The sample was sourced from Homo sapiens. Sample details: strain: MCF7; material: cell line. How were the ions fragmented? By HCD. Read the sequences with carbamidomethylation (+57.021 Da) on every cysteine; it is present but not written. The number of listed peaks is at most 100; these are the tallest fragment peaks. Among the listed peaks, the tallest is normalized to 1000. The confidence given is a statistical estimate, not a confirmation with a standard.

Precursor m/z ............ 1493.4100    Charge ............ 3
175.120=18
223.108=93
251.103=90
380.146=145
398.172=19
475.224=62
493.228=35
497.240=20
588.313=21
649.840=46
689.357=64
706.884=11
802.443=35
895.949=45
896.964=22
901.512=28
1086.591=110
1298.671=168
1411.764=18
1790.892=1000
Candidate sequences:
1) KLCYVALDFEQEMATVASSSSLEKSYELPDGQVITIGNER (confidence 0.90)
Formula: C194H309N49O68S2
Calculated mass: 4477.1669 Da
Share of listed intensity explained: 97%
Backbone bonds with an ion: 10 of 39
Protein: POTE ankyrin domain family member F (POTEF, A5A3E0)
Location: 915-954
Precursor neutral mass: 4477.208 Da
Stretches of unproven order: K1-K24, S25-E27, P29-D30, G31-Q32, G37-E39
Peak annotations:
175.120	y1
223.108	int SY-28
251.103	int SY
380.146	int SYE
475.224	y4
493.228	int SYEL
497.240	int PDGQV
588.313	y5
649.840	y12^2
689.357	y6
802.443	y7
895.949	y16^2
901.512	y8
1086.591	y10
1298.671	y12
1411.764	y13
1790.892	y16